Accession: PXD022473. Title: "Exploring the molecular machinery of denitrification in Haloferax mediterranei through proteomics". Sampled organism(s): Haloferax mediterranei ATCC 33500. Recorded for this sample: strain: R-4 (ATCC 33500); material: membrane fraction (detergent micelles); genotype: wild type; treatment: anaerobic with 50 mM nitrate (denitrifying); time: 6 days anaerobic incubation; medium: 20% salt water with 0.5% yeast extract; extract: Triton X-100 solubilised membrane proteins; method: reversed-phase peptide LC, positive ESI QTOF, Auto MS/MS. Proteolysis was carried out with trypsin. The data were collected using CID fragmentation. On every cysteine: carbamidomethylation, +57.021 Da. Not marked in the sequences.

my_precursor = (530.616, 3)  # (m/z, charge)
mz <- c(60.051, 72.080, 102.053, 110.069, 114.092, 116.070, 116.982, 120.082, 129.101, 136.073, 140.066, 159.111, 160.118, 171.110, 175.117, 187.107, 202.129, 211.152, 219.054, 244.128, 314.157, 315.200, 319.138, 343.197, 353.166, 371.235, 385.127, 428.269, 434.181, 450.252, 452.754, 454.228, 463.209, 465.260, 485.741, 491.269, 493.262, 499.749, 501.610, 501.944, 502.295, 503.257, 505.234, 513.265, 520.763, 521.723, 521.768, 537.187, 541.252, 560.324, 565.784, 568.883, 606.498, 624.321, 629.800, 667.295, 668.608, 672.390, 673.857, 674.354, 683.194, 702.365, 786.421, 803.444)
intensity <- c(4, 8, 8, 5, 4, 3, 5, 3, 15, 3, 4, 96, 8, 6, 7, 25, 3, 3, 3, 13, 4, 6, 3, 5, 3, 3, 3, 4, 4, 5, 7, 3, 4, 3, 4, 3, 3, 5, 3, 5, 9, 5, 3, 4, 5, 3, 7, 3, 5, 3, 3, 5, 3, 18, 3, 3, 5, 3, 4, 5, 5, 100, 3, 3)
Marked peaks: {"175.117": "y1 +R", "428.269": "y3 +RP", "803.444": "y6 +VFE", "452.754": "y7 2+ +T", "502.295": "y8 2+ +V", "624.321": "y10 2+ +ED", "673.857": "y11 2+ +V", "702.365": "y12 2+ +G", "187.107": "b2 +SV", "244.128": "b3 +G", "343.197": "b4 +V", "786.421": "y6-NH3", "454.228": "b5-H2O", "159.111": "a2", "315.200": "a4", "72.080": "imm V", "102.053": "imm E", "120.082": "imm F", "674.354": "y11 2+ isotope"}
Putative peptide: SVGVEDVTVFERPR
Confidence: 0.99
Other candidates: nothing close
Molecular formula: C69H112N20O23
Monoisotopic mass: 1588.8209 Da
Bonds covered: 8 of 13
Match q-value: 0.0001
Source protein: Molybdenum cofactor biosynthesis protein MoaA (moeA2, I3R6Z1)
Taxon: Haloferax mediterranei